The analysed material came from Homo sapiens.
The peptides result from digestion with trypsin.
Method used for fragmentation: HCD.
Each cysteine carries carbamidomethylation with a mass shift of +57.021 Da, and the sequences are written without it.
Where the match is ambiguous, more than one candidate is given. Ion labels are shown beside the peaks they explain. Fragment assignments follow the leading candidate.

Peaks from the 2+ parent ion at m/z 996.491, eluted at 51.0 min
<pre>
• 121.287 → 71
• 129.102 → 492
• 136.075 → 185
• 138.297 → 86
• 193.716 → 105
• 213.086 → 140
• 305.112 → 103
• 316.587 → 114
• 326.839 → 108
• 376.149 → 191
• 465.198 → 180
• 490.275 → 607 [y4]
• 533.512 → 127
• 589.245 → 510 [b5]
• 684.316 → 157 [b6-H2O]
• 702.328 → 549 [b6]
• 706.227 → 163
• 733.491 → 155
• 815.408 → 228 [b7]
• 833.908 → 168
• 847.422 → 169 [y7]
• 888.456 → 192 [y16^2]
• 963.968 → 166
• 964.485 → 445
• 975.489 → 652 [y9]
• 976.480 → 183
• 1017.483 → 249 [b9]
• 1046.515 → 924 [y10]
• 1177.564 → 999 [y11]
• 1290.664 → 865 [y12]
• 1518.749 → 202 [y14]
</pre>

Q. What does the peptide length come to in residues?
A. Number of residues: 18.

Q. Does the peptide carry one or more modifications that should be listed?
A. No, nothing to report.

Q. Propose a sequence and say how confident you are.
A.
- TDKEDILMAGALEDFPAR [99%]

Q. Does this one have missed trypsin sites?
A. The enzyme failed to cut after K3, giving a count of 1.

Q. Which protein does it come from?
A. MORC family CW-type zinc finger protein 1 (MORC1, Q86VD1), residues 217 to 234.

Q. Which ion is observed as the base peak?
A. That's y11 at m/z 1177.564, in other words the last 11 residues (MAGALEDFPAR), charge 1+.

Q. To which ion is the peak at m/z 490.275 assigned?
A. For m/z 490.275, the assignment is y4: the last 4 residues (FPAR), charge 1+.